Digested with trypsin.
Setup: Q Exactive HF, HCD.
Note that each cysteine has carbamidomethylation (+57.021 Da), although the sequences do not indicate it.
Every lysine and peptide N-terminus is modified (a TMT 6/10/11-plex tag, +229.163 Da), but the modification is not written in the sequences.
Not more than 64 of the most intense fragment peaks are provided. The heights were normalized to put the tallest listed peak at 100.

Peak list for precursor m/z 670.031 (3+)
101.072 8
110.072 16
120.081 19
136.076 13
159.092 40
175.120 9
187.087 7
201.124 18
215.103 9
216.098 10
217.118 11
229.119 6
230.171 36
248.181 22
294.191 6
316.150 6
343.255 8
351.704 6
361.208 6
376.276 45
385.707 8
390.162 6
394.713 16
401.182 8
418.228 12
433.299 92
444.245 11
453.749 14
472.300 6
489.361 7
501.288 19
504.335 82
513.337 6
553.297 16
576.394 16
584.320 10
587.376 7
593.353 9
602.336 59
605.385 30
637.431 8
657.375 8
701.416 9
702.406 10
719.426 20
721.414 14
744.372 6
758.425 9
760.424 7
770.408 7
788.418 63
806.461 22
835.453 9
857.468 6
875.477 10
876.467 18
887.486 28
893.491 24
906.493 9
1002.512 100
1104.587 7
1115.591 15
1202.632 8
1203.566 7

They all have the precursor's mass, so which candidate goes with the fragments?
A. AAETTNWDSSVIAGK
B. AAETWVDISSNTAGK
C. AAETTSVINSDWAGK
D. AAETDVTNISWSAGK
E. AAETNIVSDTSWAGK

B

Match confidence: 0.99
Matched peaks: Imm-W (159.09), int IS (201.12), int VD (215.10), int NT (216.10), int DI (229.12), cleaved tag (230.17), y_4-18^2 (294.19), int DIS (316.15), y_5-17^2 (351.70), y_1 (376.28), int SSNT (390.16), int WVD (401.18), y_2 (433.30), b_3 (501.29), y_3 (504.34), b_4-18 (584.32), y_4-18 (587.38), b_4 (602.34), y_4 (605.39), y_5-18 (701.42), y_5-17 (702.41), y_5 (719.43), a_5 (760.42), b_5-18 (770.41), b_5 (788.42), y_6 (806.46), y_7-18 (875.48), y_7-17 (876.47), b_6 (887.49), y_7 (893.49), b_7 (1002.51), b_8 (1115.59), b_9 (1202.63)